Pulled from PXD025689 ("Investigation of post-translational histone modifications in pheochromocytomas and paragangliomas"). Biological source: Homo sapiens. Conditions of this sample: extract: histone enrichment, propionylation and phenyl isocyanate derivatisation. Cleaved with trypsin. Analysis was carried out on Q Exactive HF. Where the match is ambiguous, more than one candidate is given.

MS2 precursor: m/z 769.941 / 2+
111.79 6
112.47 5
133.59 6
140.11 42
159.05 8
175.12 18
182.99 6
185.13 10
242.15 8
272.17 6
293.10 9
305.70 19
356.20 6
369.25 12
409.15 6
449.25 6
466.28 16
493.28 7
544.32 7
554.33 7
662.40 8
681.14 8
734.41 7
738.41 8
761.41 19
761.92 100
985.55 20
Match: K[+56.0262]K[+56.0262]NAPPEPVPPPR
Est. probability: 55%
Lower-ranked matches: [+56.0262]-KK[+56.0262]NAPPEPVPPPR [35%]
Protein: Neurosecretory protein VGF (VGF, O15240); Residues: 483-495; Measured neutral mass: 1537.867 Da
Annotated peaks for the first candidate:
  175.12 y(1)
  272.17 y(2)
  369.25 b(2)
  449.25 y(4)-NH3
  466.28 y(4)
  493.28 y(9)^2
  554.33 b(4)
  662.40 y(6)
  761.41 precursor-NH3^2
  985.55 y(9)